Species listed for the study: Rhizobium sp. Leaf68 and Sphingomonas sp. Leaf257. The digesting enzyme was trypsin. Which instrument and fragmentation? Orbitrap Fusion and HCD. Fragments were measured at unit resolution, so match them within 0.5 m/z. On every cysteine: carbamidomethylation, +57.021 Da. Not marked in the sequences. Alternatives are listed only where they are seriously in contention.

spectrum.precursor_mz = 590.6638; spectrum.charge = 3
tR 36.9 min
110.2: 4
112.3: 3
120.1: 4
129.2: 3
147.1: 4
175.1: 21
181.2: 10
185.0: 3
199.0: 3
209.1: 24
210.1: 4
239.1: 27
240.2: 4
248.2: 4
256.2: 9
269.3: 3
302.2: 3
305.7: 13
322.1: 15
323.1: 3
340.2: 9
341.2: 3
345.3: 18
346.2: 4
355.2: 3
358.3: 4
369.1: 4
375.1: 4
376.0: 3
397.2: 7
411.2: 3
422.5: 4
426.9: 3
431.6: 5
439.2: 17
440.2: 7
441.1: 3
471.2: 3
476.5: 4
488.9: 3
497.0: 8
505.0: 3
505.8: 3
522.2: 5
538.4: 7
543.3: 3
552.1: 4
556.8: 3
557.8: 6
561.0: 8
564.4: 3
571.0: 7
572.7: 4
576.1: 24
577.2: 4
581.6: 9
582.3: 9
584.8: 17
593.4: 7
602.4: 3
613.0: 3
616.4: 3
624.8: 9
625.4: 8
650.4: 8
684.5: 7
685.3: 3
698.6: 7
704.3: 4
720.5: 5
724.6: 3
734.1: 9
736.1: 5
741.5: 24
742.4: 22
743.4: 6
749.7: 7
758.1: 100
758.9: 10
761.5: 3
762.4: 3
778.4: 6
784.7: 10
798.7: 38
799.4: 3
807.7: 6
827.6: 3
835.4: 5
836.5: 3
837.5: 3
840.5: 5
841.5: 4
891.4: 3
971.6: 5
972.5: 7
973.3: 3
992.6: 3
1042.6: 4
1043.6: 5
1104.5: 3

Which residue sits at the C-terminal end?
Arginine, i.e. R.

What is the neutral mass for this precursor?
Multiplying (m/z − 1.00728) by 3 gives a neutral mass of 1768.970 Da.

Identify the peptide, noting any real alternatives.
VRPTRPATLQQFAER
How sure: 0.99

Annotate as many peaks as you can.
| m/z | ion |
|---|---|
| 120.1 | imm(F) |
| 175.1 | y(1) |
| 239.1 | b(2)-NH3 |
| 256.2 | b(2) |
| 305.7 | b(5)++ |
| 522.2 | y(4) |
| 582.3 | a(5) |
| 584.8 | parent-H2O+++ |
| 624.8 | b(11)++ |
| 650.4 | y(5) |
| 734.1 | b(13)++ |
| 758.1 | y(13)++ |
| 798.7 | b(14)++ |
| 891.4 | y(7) |

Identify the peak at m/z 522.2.
m/z 522.2 is y(4): the last 4 residues (FAER), charge 1+.

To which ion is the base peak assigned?
m/z 758.1 represents y(13)++, namely the last 13 residues (PTRPATLQQFAER), charge 2+.